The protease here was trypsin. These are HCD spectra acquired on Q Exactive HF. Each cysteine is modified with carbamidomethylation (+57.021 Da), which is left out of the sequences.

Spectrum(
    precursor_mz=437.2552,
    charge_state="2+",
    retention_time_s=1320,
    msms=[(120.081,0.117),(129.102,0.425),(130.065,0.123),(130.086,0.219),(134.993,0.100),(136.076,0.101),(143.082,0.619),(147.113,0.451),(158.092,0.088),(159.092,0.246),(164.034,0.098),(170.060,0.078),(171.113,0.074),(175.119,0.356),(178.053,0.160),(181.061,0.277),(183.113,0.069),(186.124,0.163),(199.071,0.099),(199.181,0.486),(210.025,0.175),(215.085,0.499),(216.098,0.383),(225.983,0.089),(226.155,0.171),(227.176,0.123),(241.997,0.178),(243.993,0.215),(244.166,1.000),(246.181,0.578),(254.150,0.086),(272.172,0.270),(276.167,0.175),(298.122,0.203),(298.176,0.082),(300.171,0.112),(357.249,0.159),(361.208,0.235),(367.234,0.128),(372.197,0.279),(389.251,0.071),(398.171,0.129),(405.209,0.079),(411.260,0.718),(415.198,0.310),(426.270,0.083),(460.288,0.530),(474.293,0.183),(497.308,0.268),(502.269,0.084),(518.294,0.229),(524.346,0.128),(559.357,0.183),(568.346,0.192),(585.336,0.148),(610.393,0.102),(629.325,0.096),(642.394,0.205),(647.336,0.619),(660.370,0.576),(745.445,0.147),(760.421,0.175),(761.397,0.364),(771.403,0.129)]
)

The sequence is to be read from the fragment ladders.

Since the precursor at m/z 437.2552 has charge 2+, its neutral mass is 872.496 Da.

y ladder (C-terminus first), start = water + proton (19.018):
y1 175.119: +156.101 = R
y2 276.167: +101.048 = T
y3 405.209: +129.042 = E
y4 518.294: +113.085 = L/I
y5 647.336: +129.042 = E
y6 760.421: +113.085 = L/I
Difference between MH+ and the last y ion: 113.08 = L/I

Match = LLELETR, mass (calc.) = 872.497 Da. The steps do not tell L from I, so the letters chosen there are not shown by the ladders.

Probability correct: 0.99
Fragment ions:
158.092	y1-NH3
175.119	y1
199.181	a2
227.176	b2
276.167	y2
372.197	y6-NH3++
405.209	y3
518.294	y4
629.325	y5-H2O
647.336	y5
760.421	y6